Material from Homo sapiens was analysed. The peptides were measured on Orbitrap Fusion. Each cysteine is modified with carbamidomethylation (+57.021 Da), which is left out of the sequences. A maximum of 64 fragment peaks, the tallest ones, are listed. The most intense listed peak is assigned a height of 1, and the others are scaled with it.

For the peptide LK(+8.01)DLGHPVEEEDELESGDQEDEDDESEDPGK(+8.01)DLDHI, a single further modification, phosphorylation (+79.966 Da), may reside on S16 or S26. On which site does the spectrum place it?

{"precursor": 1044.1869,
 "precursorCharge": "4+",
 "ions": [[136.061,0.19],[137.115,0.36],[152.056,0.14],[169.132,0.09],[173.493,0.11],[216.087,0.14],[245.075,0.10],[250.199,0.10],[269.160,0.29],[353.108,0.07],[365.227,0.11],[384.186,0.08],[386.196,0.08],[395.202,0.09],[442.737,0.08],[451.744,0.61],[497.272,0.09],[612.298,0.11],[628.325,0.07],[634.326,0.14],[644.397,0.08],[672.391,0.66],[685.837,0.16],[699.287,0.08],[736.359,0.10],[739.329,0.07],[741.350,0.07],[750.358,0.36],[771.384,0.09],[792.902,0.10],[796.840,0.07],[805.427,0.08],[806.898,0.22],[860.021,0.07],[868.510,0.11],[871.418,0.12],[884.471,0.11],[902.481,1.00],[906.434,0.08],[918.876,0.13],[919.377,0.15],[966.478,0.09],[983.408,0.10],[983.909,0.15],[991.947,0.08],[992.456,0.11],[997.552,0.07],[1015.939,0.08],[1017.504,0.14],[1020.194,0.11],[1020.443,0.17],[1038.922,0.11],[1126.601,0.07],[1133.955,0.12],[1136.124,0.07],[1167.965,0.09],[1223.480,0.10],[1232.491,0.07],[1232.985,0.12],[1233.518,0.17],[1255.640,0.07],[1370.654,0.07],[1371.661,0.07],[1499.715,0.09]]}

Agreement with y13++ at 739.329, y14++ at 796.840 and y16++ at 918.876 is found for S16 but not for S26. The modification resides on S16; written in full, LK(+8.01)DLGHPVEEEDELES(+79.97)GDQEDEDDESEDPGK(+8.01)DLDHI.

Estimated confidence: firm
Marked peaks: 245.075 internal ED; 250.199 b2+; 269.160 y2+; 365.227 b3+; 384.186 y3+; 442.737 y8-H2O++; 451.744 y8++; 497.272 y4+; 612.298 y5+; 628.325 b11++; 634.326 internal PGK(+8.01)DLD; 644.397 a6+; 672.391 b6+; 685.837 b12++; 699.287 internal PVEEED; 739.329 y13++; 741.350 b13-H2O++; 750.358 b13++; 796.840 y14++; 805.427 y7+; 806.898 b14++; 868.510 b8+; 871.418 b15++; 884.471 y8-H2O+; 902.481 y8+; 918.876 y16++; 919.377 y16++ isotope; 991.947 b18-H3PO4++; 992.456 b18-H3PO4++ isotope; 997.552 b9+; 1017.504 y9+; 1038.922 y18-NH3++; 1126.601 b10+; 1167.965 y21-H3PO4++; 1232.491 y22-H3PO4++; 1232.985 y22-H3PO4++ isotope; 1255.640 b11+; 1370.654 b12+; 1371.661 b12+ isotope; 1499.715 b13+